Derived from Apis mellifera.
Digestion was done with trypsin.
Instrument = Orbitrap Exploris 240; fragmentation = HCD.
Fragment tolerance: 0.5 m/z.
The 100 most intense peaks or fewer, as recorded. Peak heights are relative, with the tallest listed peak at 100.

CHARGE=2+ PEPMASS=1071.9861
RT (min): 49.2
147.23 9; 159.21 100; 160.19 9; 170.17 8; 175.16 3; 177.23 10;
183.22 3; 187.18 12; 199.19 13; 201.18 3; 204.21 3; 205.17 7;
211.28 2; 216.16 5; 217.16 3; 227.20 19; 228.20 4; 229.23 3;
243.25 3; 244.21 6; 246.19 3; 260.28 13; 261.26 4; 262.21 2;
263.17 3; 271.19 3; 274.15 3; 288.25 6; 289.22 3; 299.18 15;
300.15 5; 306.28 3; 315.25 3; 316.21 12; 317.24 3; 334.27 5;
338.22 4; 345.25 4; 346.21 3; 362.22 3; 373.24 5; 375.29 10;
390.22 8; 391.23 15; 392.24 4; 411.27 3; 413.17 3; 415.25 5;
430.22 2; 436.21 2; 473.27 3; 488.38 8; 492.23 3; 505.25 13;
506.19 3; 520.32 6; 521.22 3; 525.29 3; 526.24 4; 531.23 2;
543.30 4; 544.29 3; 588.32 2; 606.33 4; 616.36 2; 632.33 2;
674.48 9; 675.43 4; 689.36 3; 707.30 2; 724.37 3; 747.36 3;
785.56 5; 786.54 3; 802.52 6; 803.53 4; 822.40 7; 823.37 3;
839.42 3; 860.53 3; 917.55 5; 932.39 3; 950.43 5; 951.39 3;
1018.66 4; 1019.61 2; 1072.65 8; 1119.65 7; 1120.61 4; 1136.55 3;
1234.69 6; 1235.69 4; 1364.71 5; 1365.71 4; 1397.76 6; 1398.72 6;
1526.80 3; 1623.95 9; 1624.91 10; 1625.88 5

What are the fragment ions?
mz,ion
147.23,y1 +K
260.28,y2 +I
375.29,y3 +D
488.38,y4 +L
674.48,y5 +W
802.52,y6 +Q
917.55,y7 +D
1018.66,y8 +T
1119.65,y9 +T
1234.69,y10 +D
1397.76,y11 +Y
1526.80,y12 +E
1623.95,y13 +P
205.17,b2 +GF
391.23,b3 +W
520.32,b4 +E
243.25,y2-NH3
785.56,y6-NH3
187.18,b2-H2O
373.24,b3-H2O
177.23,a2
492.23,a4
159.21,Imm-W
392.24,b3 isotope
675.43,y5 isotope
786.54,y6-NH3 isotope
1019.61,y8 isotope
1120.61,y9 isotope
1235.69,y10 isotope
1398.72,y11 isotope
1624.91,y13 isotope

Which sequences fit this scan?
{"GFWEPEYDTTDQWLDIK": "99%"}

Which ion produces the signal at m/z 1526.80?
Ion y12 is the peak at m/z 1526.80: the last 12 residues (EYDTTDQWLDIK), charge 1+.

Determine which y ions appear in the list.
y1, y2, y3, y4, y5, y6, y7, y8, y9, y10, y11, y12 and y13.

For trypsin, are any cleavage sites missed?
There are none.

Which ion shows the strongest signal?
The ion observed at m/z 159.21 is Imm-W. It represents the immonium ion of tryptophan.